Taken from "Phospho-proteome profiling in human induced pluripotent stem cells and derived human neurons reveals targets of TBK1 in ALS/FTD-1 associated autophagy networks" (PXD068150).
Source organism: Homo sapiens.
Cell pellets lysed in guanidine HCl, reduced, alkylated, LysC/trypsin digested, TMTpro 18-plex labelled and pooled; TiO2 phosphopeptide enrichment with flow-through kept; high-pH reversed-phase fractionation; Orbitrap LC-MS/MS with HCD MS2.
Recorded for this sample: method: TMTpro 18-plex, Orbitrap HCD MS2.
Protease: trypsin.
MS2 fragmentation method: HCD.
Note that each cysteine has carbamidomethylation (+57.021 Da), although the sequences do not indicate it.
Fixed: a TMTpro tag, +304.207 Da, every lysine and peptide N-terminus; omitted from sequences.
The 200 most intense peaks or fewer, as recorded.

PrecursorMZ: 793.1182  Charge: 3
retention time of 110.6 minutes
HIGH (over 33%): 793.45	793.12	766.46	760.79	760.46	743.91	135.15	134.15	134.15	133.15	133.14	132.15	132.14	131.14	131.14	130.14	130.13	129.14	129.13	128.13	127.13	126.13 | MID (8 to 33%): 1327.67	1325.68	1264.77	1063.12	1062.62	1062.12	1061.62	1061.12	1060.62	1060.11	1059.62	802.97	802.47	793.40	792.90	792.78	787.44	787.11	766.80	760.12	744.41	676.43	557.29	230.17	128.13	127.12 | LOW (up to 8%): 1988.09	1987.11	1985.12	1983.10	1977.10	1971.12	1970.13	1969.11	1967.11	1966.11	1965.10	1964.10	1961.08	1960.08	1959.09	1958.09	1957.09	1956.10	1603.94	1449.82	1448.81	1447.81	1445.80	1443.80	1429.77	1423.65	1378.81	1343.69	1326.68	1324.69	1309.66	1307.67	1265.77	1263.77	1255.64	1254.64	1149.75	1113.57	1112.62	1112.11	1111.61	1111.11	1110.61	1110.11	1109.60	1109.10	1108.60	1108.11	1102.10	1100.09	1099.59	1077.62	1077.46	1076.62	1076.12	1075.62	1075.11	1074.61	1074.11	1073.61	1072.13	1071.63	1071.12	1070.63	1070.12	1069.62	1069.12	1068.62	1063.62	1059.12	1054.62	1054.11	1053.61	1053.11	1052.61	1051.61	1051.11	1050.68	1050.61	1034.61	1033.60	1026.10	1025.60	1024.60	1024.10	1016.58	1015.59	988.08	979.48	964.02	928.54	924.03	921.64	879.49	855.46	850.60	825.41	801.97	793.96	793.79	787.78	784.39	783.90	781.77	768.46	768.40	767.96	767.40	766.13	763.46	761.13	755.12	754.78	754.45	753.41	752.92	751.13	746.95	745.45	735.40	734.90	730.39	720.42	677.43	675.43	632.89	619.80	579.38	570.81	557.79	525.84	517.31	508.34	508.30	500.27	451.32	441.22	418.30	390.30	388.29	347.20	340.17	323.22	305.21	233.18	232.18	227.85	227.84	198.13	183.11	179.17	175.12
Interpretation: LKAEVDNRS[Phospho]PQK (prob. 0.99)
Mods: phosphorylation on S9
Monoisotopic mass: 2376.3348 Da
Explained intensity: 67%
Bonds covered: 11 of 11
Source protein: ORC ubiquitin ligase 1 (OBI1, Q5W0B1)
Organism: Homo sapiens
Peaks accounted for:
126.13: reporter ion
127.12: reporter ion
127.13: reporter ion
128.13: reporter ion
128.13: reporter ion
129.13: reporter ion
129.14: reporter ion
130.13: reporter ion
130.14: reporter ion
131.14: reporter ion
131.14: reporter ion
132.14: reporter ion
132.15: reporter ion
133.14: reporter ion
133.15: reporter ion
134.15: reporter ion
134.15: reporter ion
135.15: reporter ion
305.21: tag ion
390.30: a1
418.30: b1
451.32: y1
500.27: y5(2+)
508.30: y6-98(2+)
525.84: b4(2+)
557.29: y6(2+)
557.79: y6(2+) isotope
579.38: y2
632.89: b6(2+)
676.43: y3
677.43: y3 isotope
745.45: y4-98
760.46: precursor-98(3+)
760.79: precursor-98(3+) isotope
761.13: precursor-98(3+) 2nd isotope
767.96: b8(2+)
768.46: b8(2+) isotope
787.11: precursor-18(3+)
787.44: precursor-18(3+) isotope
787.78: precursor-18(3+) 2nd isotope
793.12: precursor(3+)
793.45: precursor(3+) isotope
793.79: precursor(3+) 2nd isotope
802.47: b9-98(2+)
802.97: b9-98(2+) isotope
825.41: y4-18
850.60: b2
921.64: b3
964.02: b11(2+)
1015.59: y6-98
1050.68: b4
1113.57: y6
1149.75: b5
1264.77: b6
1265.77: b6 isotope
1309.66: y8-18
1327.67: y8
1378.81: b7
1429.77: y10-98
1603.94: b9-98